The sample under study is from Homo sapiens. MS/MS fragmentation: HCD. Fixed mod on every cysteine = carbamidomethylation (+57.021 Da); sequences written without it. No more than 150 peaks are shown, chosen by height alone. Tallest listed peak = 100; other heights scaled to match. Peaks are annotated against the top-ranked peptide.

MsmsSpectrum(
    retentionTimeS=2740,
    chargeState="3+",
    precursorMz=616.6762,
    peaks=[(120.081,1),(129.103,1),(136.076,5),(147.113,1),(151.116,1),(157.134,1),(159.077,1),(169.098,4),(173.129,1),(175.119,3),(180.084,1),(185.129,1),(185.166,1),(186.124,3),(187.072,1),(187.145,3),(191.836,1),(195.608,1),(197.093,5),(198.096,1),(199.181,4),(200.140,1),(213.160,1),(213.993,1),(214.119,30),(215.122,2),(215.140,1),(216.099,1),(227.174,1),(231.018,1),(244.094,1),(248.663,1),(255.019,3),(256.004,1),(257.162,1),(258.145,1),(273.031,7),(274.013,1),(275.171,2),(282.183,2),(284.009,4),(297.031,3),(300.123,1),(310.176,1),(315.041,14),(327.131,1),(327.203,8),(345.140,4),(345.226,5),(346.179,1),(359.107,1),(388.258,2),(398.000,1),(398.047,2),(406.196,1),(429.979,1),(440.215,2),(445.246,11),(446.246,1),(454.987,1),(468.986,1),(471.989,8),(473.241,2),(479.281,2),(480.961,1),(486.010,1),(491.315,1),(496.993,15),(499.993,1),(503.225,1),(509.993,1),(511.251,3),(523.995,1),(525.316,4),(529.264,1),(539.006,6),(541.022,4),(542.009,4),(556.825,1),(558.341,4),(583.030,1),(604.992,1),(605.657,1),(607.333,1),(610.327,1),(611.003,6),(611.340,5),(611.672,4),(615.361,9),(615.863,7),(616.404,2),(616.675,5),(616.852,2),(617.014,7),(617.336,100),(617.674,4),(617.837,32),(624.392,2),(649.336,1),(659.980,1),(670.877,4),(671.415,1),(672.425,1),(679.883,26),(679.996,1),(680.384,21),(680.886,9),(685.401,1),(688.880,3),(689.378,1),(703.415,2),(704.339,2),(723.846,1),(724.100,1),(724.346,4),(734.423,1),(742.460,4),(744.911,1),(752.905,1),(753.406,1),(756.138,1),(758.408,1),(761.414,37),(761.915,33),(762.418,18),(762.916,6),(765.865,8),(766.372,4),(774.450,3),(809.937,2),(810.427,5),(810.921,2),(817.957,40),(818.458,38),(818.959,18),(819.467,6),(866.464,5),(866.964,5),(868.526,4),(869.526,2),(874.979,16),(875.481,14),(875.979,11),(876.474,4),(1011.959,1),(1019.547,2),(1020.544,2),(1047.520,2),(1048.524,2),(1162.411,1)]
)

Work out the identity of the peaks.
y(1)-H2O 129.103, Imm-Y 136.076, y(1) 147.113, int. LV-CO 185.166, a(2) 186.124, b(2)-NH3 197.093, b(2)-NH3 M+1 198.096, int. LV 213.160, b(2) 214.119, b(2) M+1 215.122, y(2)-H2O 257.162, y(2)-NH3 258.145, y(2) 275.171, b(3)-NH3 310.176, b(3) 327.203, y(3) 388.258, int. LYE 406.196, b(4)-NH3 473.241, y(4) 525.316, precursor-NH3^3+ 611.003, precursor-NH3^3+ M+1 611.340, precursor-NH3^3+ M+2 611.672, precursor^3+ 616.675, precursor^3+ M+1 617.014, y(11)-H2O^2+ 670.877, y(11)^2+ 679.883, y(11)^2+ M+1 680.384, y(11)^2+ M+2 680.886, y(12)-NH3^2+ 752.905, y(12)-NH3^2+ M+1 753.406, y(12)^2+ 761.414, y(12)^2+ M+1 761.915, y(12)^2+ M+2 762.418, y(12)^2+ M+3 762.916, y(13)^2+ 817.957, y(13)^2+ M+1 818.458, y(13)^2+ M+2 818.959, y(13)^2+ M+3 819.467, y(14)-NH3^2+ 866.464, y(14)-NH3^2+ M+1 866.964, y(14)^2+ 874.979, y(14)^2+ M+1 875.481, y(14)^2+ M+2 875.979, y(14)^2+ M+3 876.474

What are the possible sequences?
VNLYEVQQHLVHLQK
Confidence in the match: 99%

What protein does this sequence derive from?
Coiled-coil domain-containing protein 40 (CCDC40, Q4G0X9), residues 329 to 343.